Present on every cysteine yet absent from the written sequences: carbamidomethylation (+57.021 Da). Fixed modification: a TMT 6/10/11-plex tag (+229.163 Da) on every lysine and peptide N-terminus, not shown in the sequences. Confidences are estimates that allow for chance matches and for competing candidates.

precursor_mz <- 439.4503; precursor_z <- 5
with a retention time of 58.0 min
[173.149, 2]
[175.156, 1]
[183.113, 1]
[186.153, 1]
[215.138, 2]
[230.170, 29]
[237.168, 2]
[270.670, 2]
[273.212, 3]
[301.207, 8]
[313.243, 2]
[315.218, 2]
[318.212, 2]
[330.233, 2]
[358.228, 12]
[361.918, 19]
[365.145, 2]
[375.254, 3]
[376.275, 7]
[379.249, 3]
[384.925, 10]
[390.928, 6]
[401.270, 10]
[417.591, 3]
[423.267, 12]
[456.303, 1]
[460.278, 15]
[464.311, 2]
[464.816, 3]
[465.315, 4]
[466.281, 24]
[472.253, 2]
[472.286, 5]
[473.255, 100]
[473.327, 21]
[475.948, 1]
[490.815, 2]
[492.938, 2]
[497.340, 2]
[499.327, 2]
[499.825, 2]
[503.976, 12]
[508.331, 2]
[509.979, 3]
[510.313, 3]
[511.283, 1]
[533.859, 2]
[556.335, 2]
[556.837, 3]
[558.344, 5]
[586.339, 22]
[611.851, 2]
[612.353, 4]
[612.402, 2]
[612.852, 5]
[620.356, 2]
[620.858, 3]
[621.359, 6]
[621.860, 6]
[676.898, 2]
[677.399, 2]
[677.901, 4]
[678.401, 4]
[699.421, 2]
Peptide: AGDLLEDS(ph)PKRPK
Certainty: firm, 99%
Next best: n/a
Cleavages seen: 9 of 12; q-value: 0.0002; From protein: Hepatoma-derived growth factor (HDGF, P51858); Position in protein: 158-170; Species: Homo sapiens
Ion assignments: [(376.275, "y1"), (473.327, "y2"), (237.168, "y2 2+"), (315.218, "y3 2+"), (361.918, "y5 3+"), (301.207, "b1"), (358.228, "b2"), (473.255, "b3"), (586.339, "b4"), (699.421, "b5"), (456.303, "y2-NH3"), (612.402, "y3-NH3"), (533.859, "y5-NH3 2+"), (273.212, "a1"), (330.233, "a2"), (558.344, "a4"), (230.170, "cleaved tag")]

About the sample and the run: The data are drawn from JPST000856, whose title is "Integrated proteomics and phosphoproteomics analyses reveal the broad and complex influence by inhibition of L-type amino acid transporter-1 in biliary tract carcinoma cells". Source species: Homo sapiens. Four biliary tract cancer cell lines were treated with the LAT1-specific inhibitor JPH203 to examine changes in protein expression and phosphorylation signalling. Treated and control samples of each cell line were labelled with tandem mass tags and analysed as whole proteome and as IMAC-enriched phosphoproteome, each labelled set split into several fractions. Conditions of this sample: strain: HuCCT1; material: biliary tract cancer cells; extract: IMAC phosphopeptide enrichment. Digest: trypsin. Note that the instrument was Q Exactive.